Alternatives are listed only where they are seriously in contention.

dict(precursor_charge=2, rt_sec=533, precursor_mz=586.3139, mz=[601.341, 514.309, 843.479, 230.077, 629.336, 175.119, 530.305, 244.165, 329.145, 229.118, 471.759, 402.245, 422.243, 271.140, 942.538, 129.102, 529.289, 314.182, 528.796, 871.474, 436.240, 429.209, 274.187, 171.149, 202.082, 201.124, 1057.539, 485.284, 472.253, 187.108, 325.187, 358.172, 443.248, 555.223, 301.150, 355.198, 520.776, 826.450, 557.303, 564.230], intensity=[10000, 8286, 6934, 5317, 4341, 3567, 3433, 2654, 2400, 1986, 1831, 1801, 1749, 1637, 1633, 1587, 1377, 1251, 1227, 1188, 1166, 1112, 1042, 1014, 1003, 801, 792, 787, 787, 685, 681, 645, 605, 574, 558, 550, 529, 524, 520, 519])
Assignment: NDVK[+114.0429]AQQVR
Confidence: 0.99
PTMs: a diglycine remnant of ubiquitin on K4 | Precursor mass error: +2.3 ppm | Intensity explained: 55% | Backbone bonds with an ion: 8 of 8 | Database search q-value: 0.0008 | From protein: Mrna export factor elf1 (A0A0F7SXJ0) | Position in protein: 1049-1057 | Species: Phaffia rhodozyma | Observed mass: 1170.613 Da | Residues whose order the peaks leave open: none
Annotated peaks: y5 (601.341), y6 (843.479), b2 (230.077), y1 (175.119), y4 (530.305), b3 (329.145), y3 (402.245), y6++ (422.243), y7 (942.538), y8++ (529.289), K[+114.0429]A internal (314.182), y2 (274.187), a2 (202.082), a3 (301.150), y8-NH3++ (520.776), y6-NH3 (826.450)

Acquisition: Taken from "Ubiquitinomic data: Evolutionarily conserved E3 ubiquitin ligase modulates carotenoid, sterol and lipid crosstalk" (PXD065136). Material from Phaffia rhodozyma was analysed. Conditions of this sample: strain: CBS 6938; genotype: wild type; material: cells; time: 12 h culture; extract: K-ε-GG ubiquitin remnant peptide enrichment. Enzyme used for proteolysis: trypsin. The peptide ions were fragmented by HCD; the mass spectrometer was Q Exactive HF-X.